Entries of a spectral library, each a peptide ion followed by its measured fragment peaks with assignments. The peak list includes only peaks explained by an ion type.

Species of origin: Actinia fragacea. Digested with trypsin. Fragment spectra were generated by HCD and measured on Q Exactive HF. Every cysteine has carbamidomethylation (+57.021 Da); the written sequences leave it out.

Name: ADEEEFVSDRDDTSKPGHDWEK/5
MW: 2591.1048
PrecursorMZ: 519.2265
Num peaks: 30
102.055 38 Imm-E
110.071 9 Imm-H
120.080 100 Imm-F
129.102 90 y1-H2O
130.086 16 y1-NH3
147.112 26 y1
159.076 29 a2
187.070 40 b2
216.133 9 internal-SK
217.081 28 internal-DT
231.096 15 internal-EE-CO
241.081 28 internal-EE-H2O
245.076 26 internal-DE
259.091 19 internal-EE
316.112 8 b3
349.152 12 y5-NH3++
370.206 27 internal-SKPG
407.165 10 internal-PGHD
434.698 46 y7++
462.233 15 y3
577.258 9 y4
591.595 82 y15+++
592.784 9 y10++
624.618 36 y16+++
673.640 21 y17+++
716.654 10 y18+++
722.281 10 internal-PGHDWE
771.338 11 y6
850.376 8 y7-H2O
868.389 73 y7
How sure: high, 99%

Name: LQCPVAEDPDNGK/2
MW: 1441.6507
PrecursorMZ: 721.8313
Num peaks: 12
129.103 61 y1-H2O
133.043 49 Imm-C(cam)
147.113 47 y1
225.124 18 b2-NH3
242.150 100 b2
402.181 28 b3
530.257 75 y5
601.260 21 y11++
645.283 17 y6
845.360 26 y8
1041.484 73 y10
1201.509 29 y11
How sure: high, 99%

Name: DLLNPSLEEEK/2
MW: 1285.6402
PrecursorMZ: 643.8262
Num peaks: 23
102.055 7 Imm-E
129.102 15 y1-H2O
147.112 11 y1
157.096 6 internal-PS-CO
185.091 10 internal-PS
200.138 9 internal-LN-CO
201.122 88 a2
212.102 9 internal-NP
228.133 29 internal-LN
229.117 94 b2
276.154 7 y2
342.200 19 b3
416.206 20 y7++
534.238 11 y4
556.258 10 internal-PSLEE
647.323 11 y5
685.298 6 internal-PSLEEE
734.351 12 y6
813.394 7 y7-H2O
831.404 100 y7
928.416 9 y8-NH3
945.445 36 y8
1058.531 12 y9
How sure: high, 99%

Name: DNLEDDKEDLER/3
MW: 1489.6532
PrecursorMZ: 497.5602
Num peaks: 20
102.056 27 Imm-E
158.093 100 y1-NH3
175.119 50 y1
202.083 18 a2
212.067 18 b2-H2O
213.051 22 b2-NH3
230.078 67 b2
304.162 18 y2
395.209 24 y6++
417.246 37 y3
452.723 39 y7++
510.236 53 y8++
532.273 50 y4
565.751 56 y9-H2O++
574.756 34 y9++
631.297 29 y10++
661.315 72 y5
789.409 15 y6
904.438 11 y7
1019.463 17 y8
How sure: high, 99%